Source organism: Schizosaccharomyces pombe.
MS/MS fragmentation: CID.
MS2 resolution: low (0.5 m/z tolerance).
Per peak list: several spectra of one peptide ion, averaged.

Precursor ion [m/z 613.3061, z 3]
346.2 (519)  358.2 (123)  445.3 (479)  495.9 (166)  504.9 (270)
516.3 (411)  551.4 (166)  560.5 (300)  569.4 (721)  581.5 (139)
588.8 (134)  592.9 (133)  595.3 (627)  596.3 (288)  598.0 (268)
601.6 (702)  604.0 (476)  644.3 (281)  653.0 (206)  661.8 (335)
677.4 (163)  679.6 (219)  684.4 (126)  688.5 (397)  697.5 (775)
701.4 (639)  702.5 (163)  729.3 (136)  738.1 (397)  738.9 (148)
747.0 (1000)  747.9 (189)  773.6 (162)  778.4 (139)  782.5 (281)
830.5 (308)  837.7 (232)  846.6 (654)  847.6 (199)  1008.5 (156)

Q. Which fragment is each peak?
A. 346.2 -> y3 +AQK, 445.3 -> y4 +V, 516.3 -> y5 +A, 644.3 -> y6 +Q, 701.4 -> y7 +G, 830.5 -> y8 +E, 581.5 -> y11^2 +TTE, 679.6 -> y13^2 +PV, 677.4 -> b6, 778.4 -> b7 +T, 1008.5 -> b9 +TE, 504.9 -> b9^2, 569.4 -> b10^2 +E, 598.0 -> b11^2 +G, 661.8 -> b12^2 +Q, 697.5 -> b13^2 +A, 747.0 -> b14^2 +V, 782.5 -> b15^2 +A, 846.6 -> b16^2 +Q, 684.4 -> y7-NH3, 495.9 -> b9-H2O^2, 560.5 -> b10-H2O^2, 588.8 -> b11-H2O^2, 653.0 -> b12-H2O^2, 688.5 -> b13-H2O^2, 773.6 -> b15-H2O^2, 702.5 -> y7 iso1

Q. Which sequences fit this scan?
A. {"TNQHPVTTEEGQAVAQK": "99%"}

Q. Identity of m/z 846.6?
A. The peak at m/z 846.6 belongs to b16^2, i.e. the first 16 residues (TNQHPVTTEEGQAVAQ), charge 2+.

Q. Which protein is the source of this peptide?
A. GTP-binding protein rho1 (rho1, Q09914), residues 135 to 151.

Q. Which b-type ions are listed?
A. b6, b7, b9, b10, b11, b12, b13, b14, b15 and b16.

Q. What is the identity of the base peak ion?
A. Peak at m/z 747.0, assigned b14^2: the first 14 residues (TNQHPVTTEEGQAV), charge 2+.